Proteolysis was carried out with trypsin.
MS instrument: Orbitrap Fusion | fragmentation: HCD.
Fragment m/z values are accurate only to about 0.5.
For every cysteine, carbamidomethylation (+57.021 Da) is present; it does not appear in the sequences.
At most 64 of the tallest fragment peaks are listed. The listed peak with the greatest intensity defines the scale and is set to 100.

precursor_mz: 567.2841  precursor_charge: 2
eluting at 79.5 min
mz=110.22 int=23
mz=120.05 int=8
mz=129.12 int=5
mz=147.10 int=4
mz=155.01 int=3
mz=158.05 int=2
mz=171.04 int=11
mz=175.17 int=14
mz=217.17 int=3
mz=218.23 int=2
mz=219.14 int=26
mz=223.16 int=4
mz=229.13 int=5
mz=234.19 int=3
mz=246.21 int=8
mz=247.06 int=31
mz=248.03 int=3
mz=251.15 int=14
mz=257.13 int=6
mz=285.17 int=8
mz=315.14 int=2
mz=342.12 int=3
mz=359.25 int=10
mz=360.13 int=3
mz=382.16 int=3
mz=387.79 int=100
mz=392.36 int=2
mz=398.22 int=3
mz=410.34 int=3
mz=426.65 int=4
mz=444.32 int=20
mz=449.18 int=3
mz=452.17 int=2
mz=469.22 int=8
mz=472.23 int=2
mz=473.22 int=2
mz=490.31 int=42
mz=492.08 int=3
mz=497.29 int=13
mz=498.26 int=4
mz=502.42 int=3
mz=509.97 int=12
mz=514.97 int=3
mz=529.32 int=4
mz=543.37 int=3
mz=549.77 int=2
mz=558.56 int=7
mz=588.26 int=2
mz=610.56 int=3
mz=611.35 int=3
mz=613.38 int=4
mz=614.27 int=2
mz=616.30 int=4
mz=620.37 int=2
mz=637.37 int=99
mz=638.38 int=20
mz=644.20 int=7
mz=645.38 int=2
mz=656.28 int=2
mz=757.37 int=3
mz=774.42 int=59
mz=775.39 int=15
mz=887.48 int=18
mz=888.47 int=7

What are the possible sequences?
DMLHFMIAR
Conf.: 99%

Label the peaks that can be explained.
175.17 is y1; 246.21 is y2; 359.25 is y3; 490.31 is y4; 637.37 is y5; 774.42 is y6; 387.79 is y6++; 887.48 is y7; 444.32 is y7++; 509.97 is y8++; 247.06 is b2; 497.29 is b4; 775.39 is b6; 888.47 is b7; 620.37 is y5-NH3; 219.14 is a2; 469.22 is a4; 616.30 is a5; 110.22 is imm H; 120.05 is imm F; 498.26 is b4 13C; 638.38 is y5 13C

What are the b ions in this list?
b2, b4, b6 and b7.

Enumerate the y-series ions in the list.
y1, y2, y3, y4, y5, y6, y7 and y8.

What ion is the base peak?
At m/z 387.79 the ion is y6++, which denotes the last 6 residues (HFMIAR), charge 2+.